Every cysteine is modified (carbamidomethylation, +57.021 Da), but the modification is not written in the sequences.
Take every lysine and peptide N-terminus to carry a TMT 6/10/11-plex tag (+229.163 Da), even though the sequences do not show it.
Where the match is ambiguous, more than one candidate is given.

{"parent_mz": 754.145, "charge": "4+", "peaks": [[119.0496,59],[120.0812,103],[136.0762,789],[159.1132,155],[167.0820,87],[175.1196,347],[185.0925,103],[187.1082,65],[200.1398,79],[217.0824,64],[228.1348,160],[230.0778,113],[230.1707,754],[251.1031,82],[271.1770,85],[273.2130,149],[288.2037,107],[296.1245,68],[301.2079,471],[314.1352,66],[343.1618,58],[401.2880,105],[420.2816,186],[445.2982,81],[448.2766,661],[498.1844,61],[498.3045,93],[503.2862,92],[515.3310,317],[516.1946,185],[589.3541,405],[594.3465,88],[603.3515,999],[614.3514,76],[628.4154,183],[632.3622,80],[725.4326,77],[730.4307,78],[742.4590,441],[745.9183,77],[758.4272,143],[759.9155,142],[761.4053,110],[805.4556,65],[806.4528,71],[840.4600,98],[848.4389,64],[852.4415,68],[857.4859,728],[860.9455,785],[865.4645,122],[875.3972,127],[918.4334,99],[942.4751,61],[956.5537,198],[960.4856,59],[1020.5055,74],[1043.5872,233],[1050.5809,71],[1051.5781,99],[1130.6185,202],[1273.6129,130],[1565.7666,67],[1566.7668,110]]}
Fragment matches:
175.1196 → y(1) +R
288.2037 → y(2) +L
401.2880 → y(3) +L
515.3310 → y(4) +N
628.4154 → y(5) +L
742.4590 → y(6) +N
857.4859 → y(7) +D
956.5537 → y(8) +V
1043.5872 → y(9) +S
1130.6185 → y(10) +S
301.2079 → b(1) +A
448.2766 → b(2) +F
632.3622 → b(4) +PS
761.4053 → b(5) +E
848.4389 → b(6) +S
603.3515 → b(7) 2+ +K
759.9155 → b(10) 2+ +PSE
860.9455 → b(12) 2+ +SN[+0.9840]
942.4751 → b(13) 2+ +Y
271.1770 → y(2)-NH3
498.3045 → y(4)-NH3
725.4326 → y(6)-NH3
840.4600 → y(7)-NH3
614.3514 → b(4)-H2O
594.3465 → b(7)-H2O 2+
1020.5055 → b(15)-H2O 2+
273.2130 → a(1)
420.2816 → a(2)
159.1132 → internal-SV-CO
167.0820 → internal-PS-H2O
185.0925 → internal-PS
187.1082 → internal-SV
200.1398 → internal-NL-CO
217.0824 → internal-SE
228.1348 → internal-NL
230.0778 → internal-DN
251.1031 → internal-YS
296.1245 → internal-PSE-H2O
314.1352 → internal-PSE
343.1618 → internal-DNL
445.2982 → internal-SK
516.1946 → internal-PSESN[+0.9840]
758.4272 → internal-PSESK
120.0812 → imm F
136.0762 → imm Y
230.1707 → cleaved tag
Rank 1: AFPSESKPSESN[+0.9840]YSSVDNLNLLR, secure
Modified residues: deamidation on N12
Chemical formula: C126[13C]8H211N31[15N]2O45
Share of listed intensity explained: 85%
Bond coverage: 18 of 22
Source protein: Secretogranin-3 (Scg3, P47867)
Taxon: Mus musculus

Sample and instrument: Source organism: Mus musculus.